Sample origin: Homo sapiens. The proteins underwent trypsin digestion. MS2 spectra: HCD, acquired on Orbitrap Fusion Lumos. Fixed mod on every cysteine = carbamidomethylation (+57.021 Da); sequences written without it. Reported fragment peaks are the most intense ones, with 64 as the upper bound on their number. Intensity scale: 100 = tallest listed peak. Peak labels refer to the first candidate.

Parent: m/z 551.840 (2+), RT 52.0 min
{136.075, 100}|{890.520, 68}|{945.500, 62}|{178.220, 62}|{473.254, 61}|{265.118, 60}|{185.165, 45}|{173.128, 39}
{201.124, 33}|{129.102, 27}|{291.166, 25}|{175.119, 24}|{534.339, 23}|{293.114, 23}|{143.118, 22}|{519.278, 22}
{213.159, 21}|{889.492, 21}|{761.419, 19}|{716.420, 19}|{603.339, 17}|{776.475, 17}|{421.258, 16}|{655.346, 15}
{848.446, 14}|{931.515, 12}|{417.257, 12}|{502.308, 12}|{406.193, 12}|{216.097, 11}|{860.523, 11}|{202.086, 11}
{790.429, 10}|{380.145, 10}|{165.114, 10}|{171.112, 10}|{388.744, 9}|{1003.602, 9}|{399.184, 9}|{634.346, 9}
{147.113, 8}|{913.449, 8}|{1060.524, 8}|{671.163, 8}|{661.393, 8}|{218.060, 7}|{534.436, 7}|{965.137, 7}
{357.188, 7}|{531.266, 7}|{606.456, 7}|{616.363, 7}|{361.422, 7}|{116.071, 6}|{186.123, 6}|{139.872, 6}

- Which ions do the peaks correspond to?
  890.520 (y6) | 185.165 (a2) | 175.119 (y1) | 534.339 (y4) | 213.159 (b2) | 776.475 (y5) | 421.258 (y3) | 502.308 (y7++) | 388.744 (y5++) | 1003.602 (y7)

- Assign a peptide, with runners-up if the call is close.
  VLNK[GG]IFVR
Posterior probability: 99%
Also possible: none found

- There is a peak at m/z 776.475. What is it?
  That peak, m/z 776.475, is y5: the last 5 residues (KIFVR), charge 1+.

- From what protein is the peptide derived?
  Paraneoplastic antigen-like protein 8A (PNMA8A, Q86V59), residues 55 to 62.

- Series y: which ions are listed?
  y1, y3, y4, y5, y6 and y7.